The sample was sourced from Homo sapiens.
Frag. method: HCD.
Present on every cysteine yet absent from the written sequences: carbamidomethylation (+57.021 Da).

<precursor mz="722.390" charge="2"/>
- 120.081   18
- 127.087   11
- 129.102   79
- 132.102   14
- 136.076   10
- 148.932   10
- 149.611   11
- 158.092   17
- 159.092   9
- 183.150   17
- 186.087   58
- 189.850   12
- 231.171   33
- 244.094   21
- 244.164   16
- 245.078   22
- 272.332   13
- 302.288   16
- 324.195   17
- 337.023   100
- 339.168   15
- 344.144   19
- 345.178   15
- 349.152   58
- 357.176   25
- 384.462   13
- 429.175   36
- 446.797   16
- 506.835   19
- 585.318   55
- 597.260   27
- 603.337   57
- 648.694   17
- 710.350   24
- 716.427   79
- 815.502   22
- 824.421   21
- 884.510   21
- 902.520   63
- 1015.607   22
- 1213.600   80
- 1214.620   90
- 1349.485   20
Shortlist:
1. NANELSVLKDEVL, 99%
Modified residues: none
Elemental formula: C62H106N16O23
Theoretical neutral mass: 1442.7617 Da
Backbone bonds with an ion: 7 of 12
Source protein: Epidermal growth factor receptor kinase substrate 8-like protein 2 (EPS8L2, Q9H6S3)
Residues: 507-519
Measured neutral mass: 1442.765 Da
Order not fixed by the main ion series: N1-A2, N3-E4, S6-V7, K9-E11
Labelled peaks: 132.102 y1; 158.092 a2; 186.087 b2; 231.171 y2; 244.094 NE internal; 245.078 DE internal; 339.168 NEL-H2O internal; 344.144 DEV internal; 357.176 NEL internal; 429.175 b4; 603.337 y5; 710.350 b7-H2O; 716.427 y6; 824.421 b8-NH3; 884.510 y8-H2O; 902.520 y8; 1015.607 y9; 1213.600 b11